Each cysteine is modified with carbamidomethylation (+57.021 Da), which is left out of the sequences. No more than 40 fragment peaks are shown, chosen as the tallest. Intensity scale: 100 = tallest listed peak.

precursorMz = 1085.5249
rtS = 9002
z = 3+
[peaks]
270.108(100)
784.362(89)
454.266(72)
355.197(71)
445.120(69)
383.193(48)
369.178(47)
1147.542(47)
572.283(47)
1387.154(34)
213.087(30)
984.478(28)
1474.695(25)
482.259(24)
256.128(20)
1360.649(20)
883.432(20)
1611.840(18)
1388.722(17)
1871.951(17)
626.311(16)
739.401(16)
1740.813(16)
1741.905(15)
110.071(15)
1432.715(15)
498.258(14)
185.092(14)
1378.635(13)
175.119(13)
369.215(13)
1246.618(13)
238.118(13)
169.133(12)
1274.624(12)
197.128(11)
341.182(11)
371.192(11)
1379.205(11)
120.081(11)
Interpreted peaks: y1 +R (175.119) | y4 +SYF (572.283) | y6 +PD (784.362) | y7 +V (883.432) | y8 +T (984.478) | y9 +Y (1147.542) | y10 +V (1246.618) | y11 +N (1360.649) | y12 +N (1474.695) | y14 +EH (1740.813) | y23++ (1387.154) | b2 +VP (197.128) | b4 +DG (369.178) | b5 +L (482.259) | y23-NH3++ (1378.635) | a2 (169.133) | a4 (341.182) | a5 (454.266) | internal-PS (185.092) | internal-PD (213.087) | internal-PSA-H2O (238.118) | internal-PSA (256.128) | internal-PDG (270.108) | internal-GLPS (355.197) | internal-LPSA (369.215) | internal-LEQ (371.192) | internal-PDGL (383.193) | internal-PSALE (498.258) | internal-PSALEQ (626.311) | imm H (110.071) | imm F (120.081)
Putative peptide: VPDGLPSALEQLYMEHNNVYTVPDSYFR
ID confidence: 0.90
PTMs: none | Molecular formula: C147H216N36O46S | Theoretical neutral mass: 3253.5390 Da | Share of listed intensity explained: 83% | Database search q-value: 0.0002 | Precursor neutral mass: 3253.553 Da | Residues whose order the peaks leave open: V1-P2, D3-G4, P6-M14, E15-H16, P23-D24, S25-F27

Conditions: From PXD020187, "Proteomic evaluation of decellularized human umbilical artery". Sample from Homo sapiens. Recorded for this sample: material: umbilical artery; treatment: native (not decellularized). Enzymatic digestion was performed using trypsin. Spectra were recorded on LTQ using HCD fragmentation.